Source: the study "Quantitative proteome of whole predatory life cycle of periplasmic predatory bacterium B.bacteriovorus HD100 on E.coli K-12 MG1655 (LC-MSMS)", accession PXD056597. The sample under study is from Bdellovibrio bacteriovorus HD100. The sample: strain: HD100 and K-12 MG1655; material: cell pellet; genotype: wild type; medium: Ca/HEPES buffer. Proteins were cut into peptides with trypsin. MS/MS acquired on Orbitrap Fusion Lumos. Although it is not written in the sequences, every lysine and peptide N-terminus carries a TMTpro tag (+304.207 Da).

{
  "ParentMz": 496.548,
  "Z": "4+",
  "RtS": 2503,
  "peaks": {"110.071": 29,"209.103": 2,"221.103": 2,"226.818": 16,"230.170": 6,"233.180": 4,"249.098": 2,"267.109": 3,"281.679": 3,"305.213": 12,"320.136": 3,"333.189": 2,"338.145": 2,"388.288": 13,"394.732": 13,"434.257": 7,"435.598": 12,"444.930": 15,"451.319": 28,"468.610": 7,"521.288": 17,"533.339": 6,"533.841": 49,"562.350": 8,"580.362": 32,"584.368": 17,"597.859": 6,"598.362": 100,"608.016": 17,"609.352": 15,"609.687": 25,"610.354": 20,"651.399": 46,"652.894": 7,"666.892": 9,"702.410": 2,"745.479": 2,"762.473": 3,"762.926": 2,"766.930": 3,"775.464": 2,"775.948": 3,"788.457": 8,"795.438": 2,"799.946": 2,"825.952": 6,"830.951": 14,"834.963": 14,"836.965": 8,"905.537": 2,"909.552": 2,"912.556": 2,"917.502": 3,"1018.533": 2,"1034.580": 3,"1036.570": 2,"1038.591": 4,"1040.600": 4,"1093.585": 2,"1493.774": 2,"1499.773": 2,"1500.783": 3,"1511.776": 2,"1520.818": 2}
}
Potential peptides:
- ESLKEHAEK, probability 0.99
Elemental formula: C69[13C]21H150N16[15N]6O26 | Monoisotopic mass: 1982.1618 Da | Intensity explained: 61% | From protein: Dihydrolipoamide acetyltransferase component of pyruvate dehydrogenase complex (pdhC, Q6MPR6) | Residues: 354-362 | Organism: Bdellovibrio bacteriovorus | Residues whose order the peaks leave open: L3-K4
Peak assignments:
ion	m/z
immonium H	110.071
int. HA	209.103
int. EH-H2O	249.098
int. EH	267.109
y2-H2O^2+	281.679
cleaved tag	305.213
int. EHA-H2O	320.136
int. EHA	338.145
y4^2+	394.732
b1	434.257
b6^3+	444.930
y1	451.319
b7^3+	468.610
b2	521.288
b4^2+	533.841
y2-H2O	562.350
y2	580.362
b5^2+	598.362
y3	651.399
b6^2+	666.892
b7^2+	702.410
b8^2+	766.930
y8^2+	775.464
y4	788.457
y5	917.502